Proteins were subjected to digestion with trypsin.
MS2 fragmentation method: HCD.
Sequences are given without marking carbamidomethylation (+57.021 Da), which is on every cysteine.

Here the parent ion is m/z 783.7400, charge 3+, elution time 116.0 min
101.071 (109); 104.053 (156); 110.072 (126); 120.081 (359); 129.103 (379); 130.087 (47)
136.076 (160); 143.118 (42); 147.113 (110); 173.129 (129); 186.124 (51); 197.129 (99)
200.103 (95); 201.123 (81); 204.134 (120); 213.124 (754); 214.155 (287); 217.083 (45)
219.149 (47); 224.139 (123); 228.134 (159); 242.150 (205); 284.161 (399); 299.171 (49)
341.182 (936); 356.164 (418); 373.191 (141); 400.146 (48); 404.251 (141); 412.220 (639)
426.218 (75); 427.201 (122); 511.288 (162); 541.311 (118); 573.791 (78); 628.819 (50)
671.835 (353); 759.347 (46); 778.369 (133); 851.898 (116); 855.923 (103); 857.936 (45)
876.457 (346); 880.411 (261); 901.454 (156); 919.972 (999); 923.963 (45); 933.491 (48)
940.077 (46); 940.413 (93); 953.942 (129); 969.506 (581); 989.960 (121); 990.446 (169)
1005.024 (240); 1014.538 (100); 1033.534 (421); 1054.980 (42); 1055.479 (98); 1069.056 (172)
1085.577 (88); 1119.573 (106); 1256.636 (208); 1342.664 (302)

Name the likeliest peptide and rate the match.
[Acetyl]-AVAGAVSGEPLVHWCTQQLRK
Probability: 0.99

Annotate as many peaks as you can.
* 147.113 = y1
* 933.491 = y7
* 1119.573 = y8
* 1256.636 = y9
* 628.819 = y9++
* 876.457 = y14++
* 919.972 = y15++
* 969.506 = y16++
* 1005.024 = y17++
* 1033.534 = y18++
* 1069.056 = y19++
* 213.124 = b2
* 284.161 = b3
* 341.182 = b4
* 412.220 = b5
* 511.288 = b6
* 129.103 = y1-H2O
* 130.087 = y1-NH3
* 200.103 = int(AGA)
* 214.155 = int(QL-CO)
* 228.134 = int(VAG)
* 242.150 = int(QL)
* 299.171 = int(VAGA)
* 101.071 = immonium Q
* 110.072 = immonium H

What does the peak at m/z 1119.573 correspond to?
The peak at m/z 1119.573 is the ion y8, which here means the last 8 residues (WCTQQLRK), charge 1+.

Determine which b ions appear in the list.
b2, b3, b4, b5 and b6.

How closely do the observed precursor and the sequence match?
The calculated m/z comes out at 783.7426, for an error of -3.3 ppm.

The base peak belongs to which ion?
What appears at m/z 919.972 is y15++, namely the last 15 residues (SGEPLVHWCTQQLRK), charge 2+.